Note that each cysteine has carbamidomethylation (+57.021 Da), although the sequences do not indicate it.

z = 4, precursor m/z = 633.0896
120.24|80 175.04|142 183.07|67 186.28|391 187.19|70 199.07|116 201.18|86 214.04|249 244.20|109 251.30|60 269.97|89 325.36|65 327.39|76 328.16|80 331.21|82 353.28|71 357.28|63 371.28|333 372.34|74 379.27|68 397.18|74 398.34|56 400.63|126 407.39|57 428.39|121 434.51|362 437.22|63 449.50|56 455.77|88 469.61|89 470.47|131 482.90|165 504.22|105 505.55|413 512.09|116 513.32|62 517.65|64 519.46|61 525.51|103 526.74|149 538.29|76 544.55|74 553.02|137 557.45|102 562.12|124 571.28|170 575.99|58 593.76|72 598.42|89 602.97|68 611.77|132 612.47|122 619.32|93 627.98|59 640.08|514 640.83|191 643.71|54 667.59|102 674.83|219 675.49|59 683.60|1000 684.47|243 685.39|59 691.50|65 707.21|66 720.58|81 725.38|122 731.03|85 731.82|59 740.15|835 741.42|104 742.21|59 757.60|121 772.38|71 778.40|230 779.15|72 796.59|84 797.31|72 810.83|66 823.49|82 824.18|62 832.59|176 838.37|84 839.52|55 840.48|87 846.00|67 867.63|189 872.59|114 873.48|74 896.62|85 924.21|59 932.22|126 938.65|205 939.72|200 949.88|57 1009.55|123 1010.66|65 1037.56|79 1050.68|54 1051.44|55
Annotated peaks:
y1 +R: 175.04
y3 +PV: 371.28
y4 +V: 470.47
y5 +T: 571.28
y7 +GE: 757.60
y8 +D: 872.59
y9 +H: 1009.55
y9^2+: 505.55
y10^2+ +I: 562.12
y12^2+ +GV: 640.08
y13^2+ +S: 683.60
y14^2+ +L: 740.15
y15^2+ +I: 796.59
y17^2+ +EA: 896.62
y18^2+ +A: 932.22
b2 +NV: 214.04
b8: 867.63
b8^2+: 434.51
b9 +A: 938.65
b10 +I: 1051.44
y3-H2O: 353.28
a2 or y3^2+: 186.28
y3 13C: 372.34
y8 13C: 873.48
y9 13C: 1010.66
Assignment: NVQDPLAEAILSGVIHDGETVPVR (firm)
Modifications: none; Matched intensity: 47%; Bonds covered: 16 of 23; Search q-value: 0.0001; Organism: Methylorubrum extorquens; Residues whose order the peaks leave open: N1-V2, Q3-L6, G13-V14, G18-E19, P22-V23

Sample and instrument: Taxon: Methylorubrum extorquens PA1. Experimental condition: strain: PA1; material: bacterial cells. The protease used was trypsin. MS instrument: Orbitrap Fusion | fragmentation: HCD. Fragment tolerance: 0.5 m/z.